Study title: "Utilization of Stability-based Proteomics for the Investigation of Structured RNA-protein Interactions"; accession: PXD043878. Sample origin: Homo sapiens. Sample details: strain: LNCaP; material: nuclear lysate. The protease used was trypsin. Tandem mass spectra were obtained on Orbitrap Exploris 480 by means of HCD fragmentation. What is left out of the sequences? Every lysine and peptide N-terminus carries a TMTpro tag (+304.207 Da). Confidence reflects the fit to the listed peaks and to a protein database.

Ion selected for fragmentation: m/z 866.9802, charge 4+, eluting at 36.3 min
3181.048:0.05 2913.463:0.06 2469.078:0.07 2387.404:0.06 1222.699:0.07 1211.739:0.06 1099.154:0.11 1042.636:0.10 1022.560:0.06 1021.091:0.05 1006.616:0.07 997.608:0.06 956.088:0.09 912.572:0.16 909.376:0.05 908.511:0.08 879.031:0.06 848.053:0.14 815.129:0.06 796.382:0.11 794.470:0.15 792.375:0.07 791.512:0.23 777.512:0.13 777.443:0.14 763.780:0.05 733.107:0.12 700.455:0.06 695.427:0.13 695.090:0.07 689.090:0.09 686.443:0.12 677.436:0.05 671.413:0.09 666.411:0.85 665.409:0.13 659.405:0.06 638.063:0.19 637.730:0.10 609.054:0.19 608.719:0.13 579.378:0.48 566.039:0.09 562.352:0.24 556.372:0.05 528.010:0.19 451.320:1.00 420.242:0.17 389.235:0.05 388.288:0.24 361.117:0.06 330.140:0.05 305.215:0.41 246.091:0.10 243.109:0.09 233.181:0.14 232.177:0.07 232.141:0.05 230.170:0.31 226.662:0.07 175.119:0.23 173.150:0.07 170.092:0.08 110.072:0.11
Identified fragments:
mz,ion
451.320,y1
579.378,y2
666.411,y3
794.470,y4
908.511,y5
1022.560,y6
420.242,b1
686.443,b4^2+
791.512,b6^2+
528.010,b6^3+
848.053,b7^2+
912.572,b8^2+
608.719,b8^3+
956.088,b9^2+
637.730,b9^3+
1006.616,b10^2+
671.413,b10^3+
695.090,b11^3+
1099.154,b12^2+
733.107,b12^3+
815.129,b14^3+
562.352,y2-NH3
777.443,y4-NH3
677.436,b4-H2O^2+
997.608,b10-H2O^2+
243.109,int NQ
246.091,int NM
330.140,int NQS
361.117,int NMD
305.215,intact tag
609.054,b8^3+ isotope
638.063,b9^3+ isotope
695.427,b11^3+ isotope
Call: DKKSPLIESTANMDNNQSQK 99%
Precursor error: -4.9 ppm | Intensity explained: 68% | Cleavages seen: 15 of 19 | Protein: Protein phosphatase 1 regulatory subunit 12A (PPP1R12A, O14974) | Organism: Homo sapiens | Precursor neutral mass: 3463.892 Da | Residues the ladder does not order: K2-S4, P5-L6, M13-D14